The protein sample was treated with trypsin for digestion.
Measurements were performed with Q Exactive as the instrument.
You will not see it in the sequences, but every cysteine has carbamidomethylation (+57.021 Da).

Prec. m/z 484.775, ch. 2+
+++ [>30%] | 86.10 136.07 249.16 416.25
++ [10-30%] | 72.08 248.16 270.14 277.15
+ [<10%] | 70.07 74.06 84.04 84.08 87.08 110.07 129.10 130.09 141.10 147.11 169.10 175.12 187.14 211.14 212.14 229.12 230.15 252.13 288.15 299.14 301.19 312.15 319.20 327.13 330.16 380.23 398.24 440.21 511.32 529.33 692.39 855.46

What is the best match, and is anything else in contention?
LYYIPATK
How sure: 0.99

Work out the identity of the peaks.
136.07 immonium Y, 86.10 immonium L/I, 416.25 y(4), 249.16 a(2), 248.16 y(2), 277.15 b(2), 270.14 internal-PAT, 169.10 internal-PA, 398.24 y(4)-H2O, 692.39 y(6), 70.07 immonium P, 529.33 y(5), 230.15 y(2)-H2O, 129.10 y(1)-H2O, 319.20 y(3), 327.13 internal-YY, 299.14 internal-YY-CO, 147.11 y(1), 84.08 immonium K-NH3, 252.13 internal-PAT-H2O, 141.10 internal-PA-CO, 855.46 y(7), 74.06 immonium T, 130.09 y(1)-NH3, 211.14 internal-IP, 440.21 b(3), 511.32 y(5)-H2O, 301.19 y(3)-H2O

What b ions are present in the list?
b2 and b3.

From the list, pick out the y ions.
y1, y2, y3, y4, y5, y6 and y7.

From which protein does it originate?
2-oxoglutarate:ferredoxin oxidoreductase, gamma subunit (forC, A0A0K2G856), residues 126 to 133.

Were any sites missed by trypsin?
Zero.